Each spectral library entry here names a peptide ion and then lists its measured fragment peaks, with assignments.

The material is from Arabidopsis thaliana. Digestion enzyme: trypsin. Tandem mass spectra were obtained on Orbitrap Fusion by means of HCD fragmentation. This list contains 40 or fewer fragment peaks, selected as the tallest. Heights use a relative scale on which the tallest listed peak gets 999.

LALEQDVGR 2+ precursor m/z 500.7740
86.0962	999	imm. L/I
90.5015	80	?
92.1996	78	?
96.0624	80	?
157.1334	514	a2
181.6352	288	?
185.1284	578	b2
203.7364	82	?
215.1385	145	internal LE-CO
227.1030	105	?
232.1395	203	y2
243.1336	198	internal LE
331.2096	268	y3
446.2365	186	y4
513.6586	94	?
557.2692	151	y5-NH3
574.2956	657	y5
652.3581	113	?
652.8392	99	?
685.3320	141	y6-H2O
703.3361	722	y6
816.4225	819	y7
887.4603	314	y8
Match probability: 0.99